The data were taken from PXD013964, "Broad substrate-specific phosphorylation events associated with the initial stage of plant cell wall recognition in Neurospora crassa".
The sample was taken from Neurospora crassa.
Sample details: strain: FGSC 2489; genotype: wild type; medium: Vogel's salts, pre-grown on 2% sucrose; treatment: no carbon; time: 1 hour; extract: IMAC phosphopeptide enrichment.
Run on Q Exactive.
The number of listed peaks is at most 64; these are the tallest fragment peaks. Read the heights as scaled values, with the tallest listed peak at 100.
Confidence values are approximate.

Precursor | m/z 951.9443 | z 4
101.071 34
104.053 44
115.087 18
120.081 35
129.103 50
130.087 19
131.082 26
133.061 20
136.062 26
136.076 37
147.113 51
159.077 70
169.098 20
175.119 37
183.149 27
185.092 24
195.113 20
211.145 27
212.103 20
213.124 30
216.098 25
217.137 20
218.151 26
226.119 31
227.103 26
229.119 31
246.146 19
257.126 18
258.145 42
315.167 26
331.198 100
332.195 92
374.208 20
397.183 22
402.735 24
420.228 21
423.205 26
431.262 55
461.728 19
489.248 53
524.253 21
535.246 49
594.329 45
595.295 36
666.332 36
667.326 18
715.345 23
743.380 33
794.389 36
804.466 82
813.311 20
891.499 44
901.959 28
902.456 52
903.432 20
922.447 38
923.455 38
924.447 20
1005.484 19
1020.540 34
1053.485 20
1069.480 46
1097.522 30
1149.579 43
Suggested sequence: not identified
Measured neutral mass: 3803.748 Da